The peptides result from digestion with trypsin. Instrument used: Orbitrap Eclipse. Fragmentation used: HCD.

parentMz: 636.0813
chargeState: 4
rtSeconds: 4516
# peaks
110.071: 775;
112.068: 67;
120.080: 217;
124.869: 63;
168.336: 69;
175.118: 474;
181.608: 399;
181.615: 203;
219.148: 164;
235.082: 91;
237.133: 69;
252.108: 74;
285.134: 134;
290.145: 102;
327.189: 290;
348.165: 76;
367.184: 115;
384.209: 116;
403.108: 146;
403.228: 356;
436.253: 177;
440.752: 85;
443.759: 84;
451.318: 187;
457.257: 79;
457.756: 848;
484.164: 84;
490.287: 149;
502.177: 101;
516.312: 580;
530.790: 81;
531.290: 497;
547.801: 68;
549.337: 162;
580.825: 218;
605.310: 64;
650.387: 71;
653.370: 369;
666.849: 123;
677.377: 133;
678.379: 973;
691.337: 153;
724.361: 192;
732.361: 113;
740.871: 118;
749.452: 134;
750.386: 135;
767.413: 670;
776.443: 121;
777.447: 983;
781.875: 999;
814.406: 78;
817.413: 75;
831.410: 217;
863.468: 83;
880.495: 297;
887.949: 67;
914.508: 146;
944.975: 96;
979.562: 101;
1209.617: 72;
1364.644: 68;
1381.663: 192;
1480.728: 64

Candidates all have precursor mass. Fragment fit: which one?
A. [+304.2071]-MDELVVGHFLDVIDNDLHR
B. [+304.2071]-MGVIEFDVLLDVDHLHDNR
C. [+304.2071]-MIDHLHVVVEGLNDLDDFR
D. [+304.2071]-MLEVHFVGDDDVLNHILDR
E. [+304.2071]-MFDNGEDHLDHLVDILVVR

D; [+304.2071]-MLEVHFVGDDDVLNHILDR. Count of matched b and y ions: 5 for A, 2 for B, 6 for C, 34 for D and 2 for E.

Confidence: secure, 99%
Peak annotations:
m/z 175.12: y1
m/z 290.15: y2
m/z 403.23: y3
m/z 516.31: y4
m/z 653.37: y5
m/z 327.19: y5²⁺
m/z 767.41: y6
m/z 384.21: y6²⁺
m/z 880.50: y7
m/z 440.75: y7²⁺
m/z 979.56: y8
m/z 490.29: y8²⁺
m/z 547.80: y9²⁺
m/z 1209.62: y10
m/z 605.31: y10²⁺
m/z 1381.66: y12
m/z 691.34: y12²⁺
m/z 1480.73: y13
m/z 740.87: y13²⁺
m/z 814.41: y14²⁺
m/z 436.25: b1
m/z 549.34: b2
m/z 678.38: b3
m/z 777.45: b4
m/z 914.51: b5
m/z 457.76: b5²⁺
m/z 531.29: b6²⁺
m/z 580.83: b7²⁺
m/z 666.85: b9²⁺
m/z 724.36: b10²⁺
m/z 781.88: b11²⁺
m/z 831.41: b12²⁺
m/z 887.95: b13²⁺
m/z 944.98: b14²⁺
m/z 750.39: y6-NH3
m/z 863.47: y7-NH3
m/z 1364.64: y12-NH3
m/z 732.36: y13-NH3²⁺
m/z 650.39: a3
m/z 749.45: a4
m/z 237.13: int(VH)
m/z 252.11: int(NH)
m/z 285.13: int(HF)
m/z 403.11: int(GDDD)
m/z 110.07: immonium H
m/z 120.08: immonium F